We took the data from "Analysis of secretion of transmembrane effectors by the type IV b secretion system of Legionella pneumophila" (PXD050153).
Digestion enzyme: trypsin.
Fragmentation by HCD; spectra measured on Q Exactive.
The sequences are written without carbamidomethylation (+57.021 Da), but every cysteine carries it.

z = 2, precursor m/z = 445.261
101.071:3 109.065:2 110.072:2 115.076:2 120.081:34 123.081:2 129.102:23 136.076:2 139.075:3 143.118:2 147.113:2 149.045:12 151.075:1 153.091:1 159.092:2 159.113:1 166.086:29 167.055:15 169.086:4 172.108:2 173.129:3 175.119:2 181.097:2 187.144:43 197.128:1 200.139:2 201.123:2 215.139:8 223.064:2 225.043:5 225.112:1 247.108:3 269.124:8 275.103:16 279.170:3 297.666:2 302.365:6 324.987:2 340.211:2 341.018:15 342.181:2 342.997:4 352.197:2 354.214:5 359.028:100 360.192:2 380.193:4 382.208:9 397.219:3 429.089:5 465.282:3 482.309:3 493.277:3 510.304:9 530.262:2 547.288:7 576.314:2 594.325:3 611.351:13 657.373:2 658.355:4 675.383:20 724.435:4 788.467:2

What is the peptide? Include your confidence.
{"TLKPGNLF": "99%"}

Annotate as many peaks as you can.
166.086 -> y1 | 279.170 -> y2 | 547.288 -> y5 | 675.383 -> y6 | 788.467 -> y7 | 215.139 -> b2 | 611.351 -> b6 | 724.435 -> b7 | 530.262 -> y5-NH3 | 658.355 -> y6-NH3 | 197.128 -> b2-H2O | 594.325 -> b6-NH3 | 297.666 -> b6-NH3^2 | 187.144 -> a2 | 269.124 -> internal PGN | 382.208 -> internal PGNL | 397.219 -> internal KPGN | 120.081 -> imm. F

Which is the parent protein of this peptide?
UDP-N-acetylmuramoyl-tripeptide--D-alanyl-D-alanine ligase (murF, A0AAN5PGV8), residues 45 to 52.

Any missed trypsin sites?
No site was missed.

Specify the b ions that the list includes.
b2, b6 and b7.

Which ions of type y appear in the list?
y1, y2, y5, y6 and y7.